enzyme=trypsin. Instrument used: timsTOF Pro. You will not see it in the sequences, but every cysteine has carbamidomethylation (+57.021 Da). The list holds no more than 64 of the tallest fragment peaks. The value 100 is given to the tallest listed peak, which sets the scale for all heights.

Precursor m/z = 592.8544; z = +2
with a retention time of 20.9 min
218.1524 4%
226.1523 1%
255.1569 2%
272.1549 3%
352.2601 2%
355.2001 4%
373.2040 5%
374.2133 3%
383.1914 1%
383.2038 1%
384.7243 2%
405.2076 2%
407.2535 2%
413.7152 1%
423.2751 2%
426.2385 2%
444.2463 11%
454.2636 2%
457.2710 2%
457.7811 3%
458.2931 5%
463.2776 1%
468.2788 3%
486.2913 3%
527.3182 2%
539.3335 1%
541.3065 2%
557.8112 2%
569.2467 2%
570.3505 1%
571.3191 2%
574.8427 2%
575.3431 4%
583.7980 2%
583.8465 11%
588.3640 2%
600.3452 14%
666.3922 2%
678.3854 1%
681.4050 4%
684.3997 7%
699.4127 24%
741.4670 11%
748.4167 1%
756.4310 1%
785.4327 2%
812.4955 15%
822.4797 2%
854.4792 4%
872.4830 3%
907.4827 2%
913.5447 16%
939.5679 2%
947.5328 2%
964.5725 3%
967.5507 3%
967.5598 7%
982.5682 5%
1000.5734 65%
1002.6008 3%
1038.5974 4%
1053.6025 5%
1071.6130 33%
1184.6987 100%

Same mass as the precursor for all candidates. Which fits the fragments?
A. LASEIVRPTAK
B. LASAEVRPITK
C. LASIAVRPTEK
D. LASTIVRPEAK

Answer: D

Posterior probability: 99%
What each peak is:
- 218.1524: y2
- 355.2001: b4-H2O
- 373.2040: b4
- 383.2038: internal RPE
- 426.2385: y4-H2O
- 444.2463: y4
- 457.2710: y8 2+
- 458.2931: a5
- 468.2788: b5-H2O
- 486.2913: b5
- 583.8465: p-H2O 2+
- 600.3452: y5
- 681.4050: y6-H2O
- 699.4127: y6
- 741.4670: b7
- 812.4955: y7
- 913.5447: y8
- 967.5598: b9
- 982.5682: y9-H2O
- 1000.5734: y9
- 1038.5974: b10
- 1053.6025: y10-H2O
- 1071.6130: y10
- 1184.6987: p